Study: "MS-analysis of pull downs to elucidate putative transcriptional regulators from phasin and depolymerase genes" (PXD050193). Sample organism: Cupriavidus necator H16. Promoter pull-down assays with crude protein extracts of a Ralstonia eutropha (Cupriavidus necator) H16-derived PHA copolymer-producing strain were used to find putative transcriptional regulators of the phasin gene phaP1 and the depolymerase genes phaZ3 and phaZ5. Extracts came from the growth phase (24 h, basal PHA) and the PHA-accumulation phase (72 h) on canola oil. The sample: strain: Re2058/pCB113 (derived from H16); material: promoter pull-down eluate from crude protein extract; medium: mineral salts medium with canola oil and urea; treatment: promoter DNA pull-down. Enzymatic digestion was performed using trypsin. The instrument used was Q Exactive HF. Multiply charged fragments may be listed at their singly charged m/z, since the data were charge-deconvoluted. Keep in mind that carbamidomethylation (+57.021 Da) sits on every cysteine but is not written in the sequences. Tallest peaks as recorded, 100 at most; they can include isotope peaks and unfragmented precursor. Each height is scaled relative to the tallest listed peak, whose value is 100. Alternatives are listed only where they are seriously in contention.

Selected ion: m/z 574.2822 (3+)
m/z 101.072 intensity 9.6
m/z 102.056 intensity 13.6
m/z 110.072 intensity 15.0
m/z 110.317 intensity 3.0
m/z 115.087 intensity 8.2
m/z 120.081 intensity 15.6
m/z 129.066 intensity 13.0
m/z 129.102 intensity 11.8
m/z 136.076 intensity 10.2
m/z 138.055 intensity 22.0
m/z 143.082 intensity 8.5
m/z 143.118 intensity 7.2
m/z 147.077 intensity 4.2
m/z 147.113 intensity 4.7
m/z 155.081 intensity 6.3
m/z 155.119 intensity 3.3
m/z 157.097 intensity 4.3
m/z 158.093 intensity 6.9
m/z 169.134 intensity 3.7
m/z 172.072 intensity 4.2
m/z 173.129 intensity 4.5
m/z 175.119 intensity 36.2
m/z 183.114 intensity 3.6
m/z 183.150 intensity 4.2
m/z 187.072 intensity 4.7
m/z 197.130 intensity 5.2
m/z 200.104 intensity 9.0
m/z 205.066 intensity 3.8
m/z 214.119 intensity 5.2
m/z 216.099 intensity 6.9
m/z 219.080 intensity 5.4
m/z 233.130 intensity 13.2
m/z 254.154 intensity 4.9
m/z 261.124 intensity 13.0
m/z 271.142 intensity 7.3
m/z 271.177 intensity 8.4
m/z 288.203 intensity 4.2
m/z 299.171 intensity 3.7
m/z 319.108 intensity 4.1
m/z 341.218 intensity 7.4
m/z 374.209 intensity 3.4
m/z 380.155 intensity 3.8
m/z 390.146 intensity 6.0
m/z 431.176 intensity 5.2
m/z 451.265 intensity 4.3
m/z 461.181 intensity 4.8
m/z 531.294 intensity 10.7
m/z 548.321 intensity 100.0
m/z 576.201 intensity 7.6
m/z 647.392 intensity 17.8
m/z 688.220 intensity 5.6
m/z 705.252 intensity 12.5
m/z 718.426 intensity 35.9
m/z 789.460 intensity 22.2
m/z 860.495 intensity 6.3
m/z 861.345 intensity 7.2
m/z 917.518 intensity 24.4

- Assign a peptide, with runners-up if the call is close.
  AM(+15.99)GNADEVGAAAVPYLR, probability 0.99

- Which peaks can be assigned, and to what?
  101.07 → internal GA-28
102.06 → imm. E
115.09 → internal AA-28
129.07 → internal GA
129.10 → internal VG-28
136.08 → imm. Y
143.08 → internal AA
155.08 → b2-64
157.10 → internal VG
158.09 → y1-17
169.13 → internal VP-28
172.07 → internal GN
175.12 → y1
187.07 → internal AD
197.13 → internal VP
200.10 → internal GAA
205.07 → internal M(+15.99)G
214.12 → internal AAA
219.08 → b2
233.13 → internal PY-28
261.12 → internal PY
271.14 → internal GAAA
271.18 → y2-17
288.20 → y2
299.17 → internal VGAA
319.11 → internal M(+15.99)GN
374.21 → internal PYL
390.15 → b4
451.27 → y3
461.18 → b5
531.29 → y4-17
548.32 → y4
576.20 → b6
647.39 → y5
688.22 → b7-17
705.25 → b7
718.43 → y6
789.46 → y7
860.50 → y8
861.35 → b9
917.52 → y9

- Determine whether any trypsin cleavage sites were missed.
  None.

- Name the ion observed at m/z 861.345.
  m/z 861.345: b9, the first 9 residues (AMGNADEVG), charge 1+.

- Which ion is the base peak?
  mz=548.321; ion=y4; description=the last 4 residues (PYLR), charge 1+